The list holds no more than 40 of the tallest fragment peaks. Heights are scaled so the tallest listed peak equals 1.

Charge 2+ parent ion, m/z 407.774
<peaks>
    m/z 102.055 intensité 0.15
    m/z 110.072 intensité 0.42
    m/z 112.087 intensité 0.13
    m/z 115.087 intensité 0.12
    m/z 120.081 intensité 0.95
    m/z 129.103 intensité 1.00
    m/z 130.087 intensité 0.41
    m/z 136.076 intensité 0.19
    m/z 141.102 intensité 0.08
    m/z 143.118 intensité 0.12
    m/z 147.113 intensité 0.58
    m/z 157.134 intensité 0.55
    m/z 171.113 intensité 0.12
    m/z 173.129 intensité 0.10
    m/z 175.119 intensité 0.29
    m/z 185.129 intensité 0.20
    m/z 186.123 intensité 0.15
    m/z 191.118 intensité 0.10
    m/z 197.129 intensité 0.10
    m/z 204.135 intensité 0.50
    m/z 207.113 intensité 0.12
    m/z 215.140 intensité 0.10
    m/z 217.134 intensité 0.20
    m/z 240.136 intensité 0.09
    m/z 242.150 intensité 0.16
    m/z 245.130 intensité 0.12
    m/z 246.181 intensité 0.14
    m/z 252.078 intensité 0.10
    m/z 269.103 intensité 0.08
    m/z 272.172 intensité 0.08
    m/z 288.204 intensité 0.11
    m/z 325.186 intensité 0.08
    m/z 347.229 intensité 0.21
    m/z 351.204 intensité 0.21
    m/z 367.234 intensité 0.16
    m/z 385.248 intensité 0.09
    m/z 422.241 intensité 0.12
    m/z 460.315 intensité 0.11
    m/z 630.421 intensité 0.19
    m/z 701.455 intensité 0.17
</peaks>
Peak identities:
y1 +K: 147.113
y2 +V: 246.181
y3 +T: 347.229
y4 +L: 460.315
y6 +GI: 630.421
y7 +A: 701.455
b2 +LA: 185.129
b3 +G: 242.150
y1-H2O: 129.103
y1-NH3: 130.087
a2: 157.134
int. GILT: 385.248
Potential peptides:
#1 LAGILTVK [99%]
Elemental formula: C38H71N9O10
Calculated mass: 813.5324 Da
Backbone bonds with an ion: 7 of 7
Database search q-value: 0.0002
Protein's organism: Neurospora crassa
Measured neutral mass: 813.533 Da
Order not fixed by the main ion series: none

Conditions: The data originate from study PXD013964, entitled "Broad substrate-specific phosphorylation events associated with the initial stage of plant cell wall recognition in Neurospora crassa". The sample derives from Neurospora crassa. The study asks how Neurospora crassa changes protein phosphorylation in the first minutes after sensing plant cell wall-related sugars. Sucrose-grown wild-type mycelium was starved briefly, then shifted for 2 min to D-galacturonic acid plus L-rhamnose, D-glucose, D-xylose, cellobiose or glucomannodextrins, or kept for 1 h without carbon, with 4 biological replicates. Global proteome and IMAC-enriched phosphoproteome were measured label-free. Experimental condition: strain: FGSC 2489; genotype: wild type; medium: Vogel's salts, pre-grown on 2% sucrose; treatment: D-galacturonic acid + L-rhamnose; dose: 1 mM each; time: 2 minute; extract: IMAC phosphopeptide enrichment. The digest was prepared with trypsin. Which instrument? Q Exactive.